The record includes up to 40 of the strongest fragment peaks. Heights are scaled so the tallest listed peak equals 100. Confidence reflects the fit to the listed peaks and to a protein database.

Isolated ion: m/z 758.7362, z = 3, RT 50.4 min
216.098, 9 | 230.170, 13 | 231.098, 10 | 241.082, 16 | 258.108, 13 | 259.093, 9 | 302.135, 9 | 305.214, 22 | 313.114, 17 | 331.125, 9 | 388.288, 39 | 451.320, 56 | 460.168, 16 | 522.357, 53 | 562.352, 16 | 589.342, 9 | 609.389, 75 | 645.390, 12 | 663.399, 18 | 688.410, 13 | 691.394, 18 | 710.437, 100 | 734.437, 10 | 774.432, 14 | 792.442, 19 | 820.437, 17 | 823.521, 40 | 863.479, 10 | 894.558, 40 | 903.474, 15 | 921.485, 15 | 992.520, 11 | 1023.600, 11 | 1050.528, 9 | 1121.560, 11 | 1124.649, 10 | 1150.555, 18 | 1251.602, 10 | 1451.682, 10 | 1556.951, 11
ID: DSQEEEK[+304.2071]TEALTSAK[+304.2071]
P(correct): 0.99
Monoisotopic mass: 2273.1884 Da
Mass error: -0.7 ppm
Bonds covered: 11 of 14
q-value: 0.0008
Observed mass: 2273.187 Da
Peaks accounted for:
- 451.320: y1
- 522.357: y2
- 609.389: y3
- 710.437: y4
- 823.521: y5
- 894.558: y6
- 1023.600: y7
- 1124.649: y8
- 1556.951: y9
- 331.125: b3
- 460.168: b4
- 1150.555: b7
- 1251.602: b8
- 1451.682: b10
- 313.114: b3-H2O
- 216.098: int(SQ)
- 231.098: int(TE)
- 241.082: int(EE-H2O)
- 258.108: int(QE)
- 259.093: int(EE)
- 302.135: int(TEA)
- 562.352: int(EK[+304.2071])
- 645.390: int(EK[+304.2071]T-H2O)
- 663.399: int(EK[+304.2071]T)
- 691.394: int(EEK[+304.2071])
- 734.437: int(K[+304.2071]TEA)
- 792.442: int(EEK[+304.2071]T)
- 820.437: int(EEEK[+304.2071])
- 305.214: cleaved tag

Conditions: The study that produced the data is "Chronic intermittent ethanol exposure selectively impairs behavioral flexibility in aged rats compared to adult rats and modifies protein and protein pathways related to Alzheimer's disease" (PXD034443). The origin of the sample is Rattus norvegicus. Recorded for this sample: material: hippocampus; time: young adult (8 weeks old at start); tmt mix: ethanol gavage and water gavage rats; fraction: 11. Enzymatic digestion was performed using trypsin. Instrument of acquisition: Q Exactive HF.